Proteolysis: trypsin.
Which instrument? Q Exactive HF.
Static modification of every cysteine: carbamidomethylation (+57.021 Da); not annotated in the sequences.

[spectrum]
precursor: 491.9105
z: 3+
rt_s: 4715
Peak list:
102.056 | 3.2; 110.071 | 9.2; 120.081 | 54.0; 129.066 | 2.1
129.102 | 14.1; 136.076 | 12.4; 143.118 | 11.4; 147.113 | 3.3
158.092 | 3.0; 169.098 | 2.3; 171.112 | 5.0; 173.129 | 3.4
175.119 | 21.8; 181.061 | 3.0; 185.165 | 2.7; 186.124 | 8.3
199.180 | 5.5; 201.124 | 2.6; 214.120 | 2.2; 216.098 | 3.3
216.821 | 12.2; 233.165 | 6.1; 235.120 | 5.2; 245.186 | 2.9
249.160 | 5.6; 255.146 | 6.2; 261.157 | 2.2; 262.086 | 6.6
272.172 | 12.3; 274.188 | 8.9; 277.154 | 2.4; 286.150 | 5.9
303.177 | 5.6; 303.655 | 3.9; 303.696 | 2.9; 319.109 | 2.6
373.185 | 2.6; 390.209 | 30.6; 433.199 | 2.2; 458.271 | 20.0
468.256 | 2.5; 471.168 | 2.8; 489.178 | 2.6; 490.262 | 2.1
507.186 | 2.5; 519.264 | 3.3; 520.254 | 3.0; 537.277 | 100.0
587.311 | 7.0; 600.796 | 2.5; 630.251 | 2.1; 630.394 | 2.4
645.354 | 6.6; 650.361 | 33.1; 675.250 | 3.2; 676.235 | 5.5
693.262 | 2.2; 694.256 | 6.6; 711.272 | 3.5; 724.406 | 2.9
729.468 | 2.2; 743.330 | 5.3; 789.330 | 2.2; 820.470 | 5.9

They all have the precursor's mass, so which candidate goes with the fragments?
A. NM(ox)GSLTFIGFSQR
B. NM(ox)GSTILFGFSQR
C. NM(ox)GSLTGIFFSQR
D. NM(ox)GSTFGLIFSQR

NM(ox)GSTFGLIFSQR, listed as D. The number of matched b and y ions is 6 for A, 7 for B, 6 for C and 10 for D.

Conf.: secure
Fragment assignments: Imm-F = 120.081, internal GL-CO = 143.118, y1-NH3+ = 158.092, internal GL = 171.112, y1+ = 175.119, internal SQ = 216.098, internal IF-CO = 233.165, internal IF = 261.157, b2+ = 262.086, y2-NH3+ = 286.150, y2+ = 303.177, b3+ = 319.109, y3-NH3+ = 373.185, y3+ = 390.209, b5-H2O+ = 489.178, b5+ = 507.186, y4-H2O+ = 519.264, y4-NH3+ = 520.254, y4+ = 537.277, y5+ = 650.361, b7-H2O+ = 693.262, b7-NH3+ = 694.256, b7+ = 711.272, y7+ = 820.470